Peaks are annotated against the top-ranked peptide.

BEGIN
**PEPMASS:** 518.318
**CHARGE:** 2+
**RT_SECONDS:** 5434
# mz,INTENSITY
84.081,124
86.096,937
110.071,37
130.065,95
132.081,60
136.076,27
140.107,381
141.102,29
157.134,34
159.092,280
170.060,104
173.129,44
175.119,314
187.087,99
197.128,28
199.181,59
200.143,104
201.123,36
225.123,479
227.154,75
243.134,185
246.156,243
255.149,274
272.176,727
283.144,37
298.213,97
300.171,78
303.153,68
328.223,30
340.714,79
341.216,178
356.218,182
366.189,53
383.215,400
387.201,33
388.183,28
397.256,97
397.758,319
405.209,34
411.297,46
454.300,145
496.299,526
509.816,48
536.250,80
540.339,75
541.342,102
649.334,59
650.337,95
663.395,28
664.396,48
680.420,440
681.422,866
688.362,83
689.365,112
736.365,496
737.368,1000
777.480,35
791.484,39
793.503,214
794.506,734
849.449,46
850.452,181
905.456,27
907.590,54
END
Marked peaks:
| m/z | ion |
|---|---|
| 86.10 | Imm-L/I |
| 496.30 | y4 |
| 383.22 | y3 |
| 175.12 | y1 |
| 246.16 | y2 |
| 540.34 | b4 |
| 366.19 | y3-NH3 |
| 110.07 | Imm-H |
What it could be: {"RNIRLHAR": 0.95}
Mods: none
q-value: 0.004
Residues whose order the peaks leave open: R1-R4
Further peaks fit a co-eluting peptide: WISIMTER/2 at m/z 518.27, with b2 300.17, b3 387.20, y3 405.21, y4 536.25, y5 649.33, y6 736.37, y7 849.45

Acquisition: The study covers Escherichia coli and Homo sapiens. The sample: strain: A549; material: cells; treatment: no fixation; dose: 1 mM labeling reagent; time: 30 min labeling; medium: Ham's F-12K with 10% FBS. The protease used was trypsin. Fragmentation was carried out by HCD, with Orbitrap Eclipse as the instrument.